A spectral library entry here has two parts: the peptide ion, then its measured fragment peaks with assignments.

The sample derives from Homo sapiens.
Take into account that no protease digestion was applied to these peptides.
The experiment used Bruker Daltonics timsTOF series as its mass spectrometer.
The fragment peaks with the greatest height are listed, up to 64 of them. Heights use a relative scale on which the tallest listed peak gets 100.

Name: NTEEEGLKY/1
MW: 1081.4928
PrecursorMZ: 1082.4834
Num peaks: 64
399.949 7
402.183 6
445.153 13 EEEG internal
474.175 16 b4
480.278 17 y4
486.171 9
513.172 15
521.094 7
540.186 6
543.234 8
551.114 8
561.247 6
590.244 8
592.321 9
599.241 14
603.217 10 b5
609.320 24 y5
613.207 6
614.202 7
625.248 8
643.219 23 b6-NH3
660.236 37 b6
673.276 8
678.000 9
696.193 6
720.350 6 y6-H2O
721.257 7
729.301 6
738.359 18 y6
738.569 6
739.364 33
744.952 11
745.330 30 a7
746.305 10
755.321 8 b7-H2O
756.302 42 b7-NH3
768.223 12
773.326 67 b7
780.225 7
785.319 6
799.471 8
806.103 6
864.317 6
867.413 22 y7
883.423 6 b8-H2O
884.175 7
891.416 6
901.422 32 b8
919.436 14
944.279 7
968.446 23 y8
974.295 6
975.369 6
984.448 8
998.451 7
1012.364 6
1022.396 6
1039.496 10
1046.475 9
1064.475 18 p-H2O
1065.470 100 p-NH3
1079.854 6
1084.324 11
1084.686 7
Est. probability: 99%

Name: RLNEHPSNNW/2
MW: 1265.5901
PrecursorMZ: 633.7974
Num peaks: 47
319.130 1 y2
404.212 1
414.159 2
417.717 1 b7++
418.188 2
445.190 1
465.725 1 b8-H2O++
474.729 2 b8++
485.280 4 a4
492.207 1
509.739 1
513.164 1
513.272 8 b4
531.751 6 b9++
540.760 1
552.257 1
572.257 3
594.273 2
594.779 4
599.258 3 y5-H2O
605.309 4
610.801 1
611.289 4
612.779 2
613.230 2
617.264 12 y5
622.335 6 a5
624.795 3 p-H2O++
650.332 33 b5
816.406 2 b7-H2O
818.406 2
830.426 2
834.403 3 b7
865.357 2 y7-H2O
887.457 2
934.291 1
948.468 3 b8
1018.495 1
1034.508 6
1046.464 2
1063.481 24
1201.462 3
1205.576 5
1222.574 9
1231.536 5
1249.560 19
1266.588 100 p
Est. probability: 99%

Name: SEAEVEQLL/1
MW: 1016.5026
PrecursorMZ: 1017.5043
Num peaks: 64
288.118 11 b3
300.153 9 AEV internal
330.129 9 EAE internal
353.174 11
355.213 11
357.172 8 VEQ internal
358.161 11 EVE internal
372.194 12
377.133 12
384.171 10
399.147 11 b4-H2O
412.137 9
417.156 61 b4
425.211 9
428.183 11
457.196 29
467.180 8
470.209 9
484.246 12
486.220 9 EVEQ internal
488.221 14
498.214 28 b5-H2O
503.279 8
511.216 10
516.227 64 b5
524.252 13
528.203 16
547.213 10
563.234 11
569.254 9
582.277 21
584.312 13 y5-NH3
599.300 12
601.344 17 y5
617.272 9 a6
625.299 12
627.259 32 b6-H2O
640.289 9
642.294 18
645.272 79 b6
656.241 14
659.308 16
662.297 15
668.329 9
670.341 11
674.252 13
685.254 10
714.319 14
720.274 14
738.293 22
739.346 37
745.334 12 a7
755.312 30 b7-H2O
758.365 19
773.332 100 b7
787.344 19
801.428 12 y7
841.387 19
850.410 32
858.417 12 a8
868.405 17 b8-H2O
869.408 46
886.412 91 b8
999.507 26 p-H2O
Est. probability: 99%

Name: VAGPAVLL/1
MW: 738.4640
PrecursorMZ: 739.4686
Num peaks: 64
226.114 8 AGP internal
240.166 3
268.160 15 PAV internal
269.156 11
280.157 5
282.173 2
285.183 2
296.193 2
297.165 48
307.138 2
311.207 4
313.215 2
323.205 4
325.182 26 b4
339.202 10
341.212 4
344.242 4
351.196 24
353.228 8
365.238 3
367.231 3
368.223 64 a5
378.209 9 b5-H2O
379.226 4
381.246 14 PAVL internal
393.241 7
395.256 2
396.219 100 b5
397.100 1
406.204 5
410.267 28
422.272 6
423.283 3
424.253 8
438.268 26
439.265 4
449.287 3
450.266 29
452.285 2
464.279 17
467.292 61 a6
477.274 8 b6-H2O
480.321 5
481.309 17
493.318 3
495.286 68 b6
506.326 2
509.306 65
512.338 26 y5
519.300 3
523.355 5
535.361 2
537.331 6
551.353 8
563.347 16
569.361 19 y6
580.377 20 a7
590.363 2 b7-H2O
591.362 3
608.371 37 b7
622.385 4
640.405 4 y7
650.391 7
721.455 7 p-H2O
Est. probability: 90%
Close rivals: GLPAGVLI (5%)